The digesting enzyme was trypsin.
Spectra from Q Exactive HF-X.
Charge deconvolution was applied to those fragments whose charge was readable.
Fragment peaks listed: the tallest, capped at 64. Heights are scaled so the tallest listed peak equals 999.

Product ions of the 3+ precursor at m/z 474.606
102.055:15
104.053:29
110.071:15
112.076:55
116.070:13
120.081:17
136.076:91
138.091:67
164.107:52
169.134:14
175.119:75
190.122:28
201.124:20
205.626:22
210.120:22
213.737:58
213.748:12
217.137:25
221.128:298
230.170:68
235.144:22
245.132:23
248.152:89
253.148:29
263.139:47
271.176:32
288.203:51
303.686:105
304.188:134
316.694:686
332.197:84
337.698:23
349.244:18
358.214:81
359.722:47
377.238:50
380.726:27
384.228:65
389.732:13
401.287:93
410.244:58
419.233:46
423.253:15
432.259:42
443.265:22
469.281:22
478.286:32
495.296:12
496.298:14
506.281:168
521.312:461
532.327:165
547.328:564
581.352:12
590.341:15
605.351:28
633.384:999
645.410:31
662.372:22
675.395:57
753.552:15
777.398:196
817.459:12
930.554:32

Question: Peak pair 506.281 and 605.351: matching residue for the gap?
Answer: The interval measures 99.070 and matches valine (V), residue mass 99.068.

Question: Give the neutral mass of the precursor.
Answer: First m/z − 1.00728, then × 3: 1420.796 Da.

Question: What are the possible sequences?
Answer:
- [+229.1629]-FEVGDIMLIR (99%)

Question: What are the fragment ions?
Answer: b5 = 777.40, b2 = 506.28, y4 = 532.33, y3 = 401.29, y1 = 175.12, intact tag = 230.17, y2 = 288.20, b1 = 377.24, y2-NH3 = 271.18, a2 = 478.29, y5 = 645.41, M immonium = 104.05, b3 = 605.35, y6(2+) = 380.73, b4 = 662.37, a1 = 349.24, F immonium = 120.08, E immonium = 102.06, y7 = 817.46